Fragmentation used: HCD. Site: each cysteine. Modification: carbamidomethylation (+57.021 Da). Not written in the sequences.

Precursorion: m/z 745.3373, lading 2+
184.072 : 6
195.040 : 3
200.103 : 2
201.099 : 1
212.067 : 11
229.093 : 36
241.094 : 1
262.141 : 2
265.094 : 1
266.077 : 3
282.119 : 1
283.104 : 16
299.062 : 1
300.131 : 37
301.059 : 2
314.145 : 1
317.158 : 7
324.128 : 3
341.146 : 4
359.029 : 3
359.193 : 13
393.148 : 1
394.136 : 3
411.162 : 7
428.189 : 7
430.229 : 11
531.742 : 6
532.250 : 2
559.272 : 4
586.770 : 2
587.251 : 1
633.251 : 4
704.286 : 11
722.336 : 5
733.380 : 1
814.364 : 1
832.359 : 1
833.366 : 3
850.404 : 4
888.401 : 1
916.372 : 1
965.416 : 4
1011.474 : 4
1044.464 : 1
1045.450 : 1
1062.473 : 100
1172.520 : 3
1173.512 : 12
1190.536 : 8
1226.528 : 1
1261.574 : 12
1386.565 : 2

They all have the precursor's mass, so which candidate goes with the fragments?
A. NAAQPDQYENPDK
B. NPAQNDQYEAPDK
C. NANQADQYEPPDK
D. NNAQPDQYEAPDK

Best fit: D
Matched b and y ions: 3 for A, 7 for B, 7 for C and 14 for D.

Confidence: very strong, 99%
Annotated peaks:
y9	1062.473
b3	300.131
b2	229.093
b3-NH3	283.104
y3	359.193
y11	1261.574
y10-NH3	1173.512
internal PDQYEA	704.286
b2-NH3	212.067
y4	430.229
y10	1190.536
b4-NH3	411.162
b4	428.189
y9++	531.742
y6	722.336
y7	850.404
y5	559.272
y8	965.416
internal PDQYE	633.251
internal QPD	341.146
y7-NH3	833.366
y10-H2O	1172.520
internal AQ	200.103
y2	262.141
y10-H2O++	586.770
y10-NH3++	587.251
b3-H2O	282.119
a2	201.099
y9-H2O	1044.464
y9-NH3	1045.450
internal NAQ	314.145